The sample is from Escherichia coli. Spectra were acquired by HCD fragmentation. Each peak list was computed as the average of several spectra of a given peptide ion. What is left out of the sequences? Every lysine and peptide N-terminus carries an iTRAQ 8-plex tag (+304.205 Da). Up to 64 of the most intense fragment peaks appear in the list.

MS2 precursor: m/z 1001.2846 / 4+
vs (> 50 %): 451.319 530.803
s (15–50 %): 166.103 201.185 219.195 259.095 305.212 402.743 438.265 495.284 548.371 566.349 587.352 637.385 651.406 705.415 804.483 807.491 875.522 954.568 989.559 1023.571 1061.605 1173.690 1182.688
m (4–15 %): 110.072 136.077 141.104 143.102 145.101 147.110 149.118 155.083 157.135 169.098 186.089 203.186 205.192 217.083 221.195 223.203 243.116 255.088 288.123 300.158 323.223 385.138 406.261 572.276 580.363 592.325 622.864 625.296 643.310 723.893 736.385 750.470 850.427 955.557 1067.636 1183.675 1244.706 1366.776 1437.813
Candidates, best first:
1. GTEIVANAIADSEAFSIAGGGDTLAAIDLFGIADK, confident
Modified residues: only the fixed ones
Monoisotopic mass: 4001.1095 Da
Intensity explained: 44%
Backbone bonds with an ion: 18 of 34
Protein: Phosphoglycerate kinase (pgk, P0A799)
Protein positions: 321-355
Assigned peaks: 186.09 (internal AGG); 288.12 (internal SEA); 300.16 (internal IAD); 305.21 (whole tag); 451.32 (y1); 566.35 (y2); 592.33 (b3); 637.39 (y3); 705.42 (b4); 750.47 (y4); 804.48 (b5); 807.49 (y5); 875.52 (b6); 954.57 (y6); 955.56 (y6 iso1); 989.56 (b7); 1061.61 (y19^2); 1067.64 (y7); 1173.69 (b9); 1182.69 (y8); 1183.68 (y8 iso1); 1244.71 (b10); 1366.78 (y10); 1437.81 (y11)